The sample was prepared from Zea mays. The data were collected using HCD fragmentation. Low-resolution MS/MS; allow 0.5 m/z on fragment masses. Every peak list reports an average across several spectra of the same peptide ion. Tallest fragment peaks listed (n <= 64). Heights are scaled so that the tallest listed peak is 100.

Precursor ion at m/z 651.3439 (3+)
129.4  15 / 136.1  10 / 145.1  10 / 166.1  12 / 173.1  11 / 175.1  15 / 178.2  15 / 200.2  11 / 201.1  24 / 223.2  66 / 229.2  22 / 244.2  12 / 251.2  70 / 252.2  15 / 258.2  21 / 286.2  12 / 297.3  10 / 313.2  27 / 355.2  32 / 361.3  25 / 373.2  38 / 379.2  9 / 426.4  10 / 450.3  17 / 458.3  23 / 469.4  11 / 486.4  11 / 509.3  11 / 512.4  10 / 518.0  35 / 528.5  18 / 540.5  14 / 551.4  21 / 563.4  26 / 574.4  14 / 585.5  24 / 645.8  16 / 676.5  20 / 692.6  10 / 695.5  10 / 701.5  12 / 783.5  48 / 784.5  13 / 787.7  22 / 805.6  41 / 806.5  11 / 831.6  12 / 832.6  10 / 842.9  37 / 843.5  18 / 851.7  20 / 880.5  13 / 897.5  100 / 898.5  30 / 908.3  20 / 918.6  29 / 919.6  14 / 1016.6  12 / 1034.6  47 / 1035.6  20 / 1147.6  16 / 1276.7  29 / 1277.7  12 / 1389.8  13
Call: HLQALIELHNMTGTFAR
How sure: high
Alternative assignments: none close
Modifications: none; Monoisotopic mass: 1951.0098 Da; Matched intensity: 66%; Cleavages seen: 12 of 16
Annotated peaks: 175.1 y(1) | 223.2 a(2) | 251.2 b(2) | 361.3 b(3)-H2O | 379.2 b(3) | 426.4 y(11)^3+ | 450.3 b(4) | 518.0 y(9)^2+ | 528.5 b(9)^2+ | 551.4 y(5) | 563.4 b(5) | 574.4 y(10)^2+ | 585.5 b(10)^2+ | 645.8 precursor-H2O^3+ | 676.5 b(6) | 692.6 b(12)-H2O^2+ | 695.5 y(12)^2+ | 701.5 b(12)^2+ | 783.5 y(7) | 784.5 y(7) isotope | 787.7 y(14)^2+ | 805.6 b(7) | 806.5 b(7) isotope | 851.7 y(15)^2+ | 880.5 y(8)-NH3 or b(16)-H2O^2+ | 897.5 y(8) | 898.5 y(8) isotope | 908.3 y(16)^2+ | 918.6 b(8) | 919.6 b(8) isotope | 1034.6 y(9) | 1035.6 y(9) isotope | 1147.6 y(10) | 1276.7 y(11) | 1277.7 y(11) isotope | 1389.8 y(12)